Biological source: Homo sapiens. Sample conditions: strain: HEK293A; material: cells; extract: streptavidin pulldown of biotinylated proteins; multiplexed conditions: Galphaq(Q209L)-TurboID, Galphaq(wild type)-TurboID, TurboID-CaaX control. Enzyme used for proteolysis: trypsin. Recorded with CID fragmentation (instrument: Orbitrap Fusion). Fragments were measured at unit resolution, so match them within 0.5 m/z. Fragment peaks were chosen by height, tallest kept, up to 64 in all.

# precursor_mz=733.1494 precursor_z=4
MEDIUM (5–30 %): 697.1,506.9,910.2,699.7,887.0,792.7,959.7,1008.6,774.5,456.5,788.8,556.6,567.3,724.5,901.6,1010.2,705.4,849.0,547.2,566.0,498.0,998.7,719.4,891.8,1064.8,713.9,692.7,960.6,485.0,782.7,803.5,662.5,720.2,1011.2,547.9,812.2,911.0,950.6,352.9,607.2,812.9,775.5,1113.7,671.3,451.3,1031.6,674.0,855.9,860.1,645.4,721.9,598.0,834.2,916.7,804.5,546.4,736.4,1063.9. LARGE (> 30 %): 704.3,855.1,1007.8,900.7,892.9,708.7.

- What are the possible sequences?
  [+304.2071]-LQVEHTVTEEITDVDLVHAQIHV
ID confidence: near certain, 99%

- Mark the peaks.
  352.9: y6++; 456.5: b5++; 506.9: b6++; 546.4: b2; 566.0: y10++; 567.3: y5; 645.4: b3; 671.3: b9++; 704.3: y6; 705.4: y6 13C; 774.5: b4; 775.5: b4 13C; 792.7: b11++; 803.5: y7; 804.5: y7 13C; 855.1: b20+++; 892.9: b21+++; 900.7: b13++; 910.2: y16++; 916.7: y8; 959.7: y17++; 1007.8: b15++; 1010.2: y18++; 1031.6: y9; 1063.9: b16++

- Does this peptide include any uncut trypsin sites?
  None.

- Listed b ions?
  b2, b3, b4, b5, b6, b9, b11, b13, b15, b16, b20 and b21.

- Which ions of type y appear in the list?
  y5, y6, y7, y8, y9, y10, y16, y17 and y18.

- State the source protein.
  Pyruvate carboxylase, mitochondrial (PC, P11498), residues 329 to 351.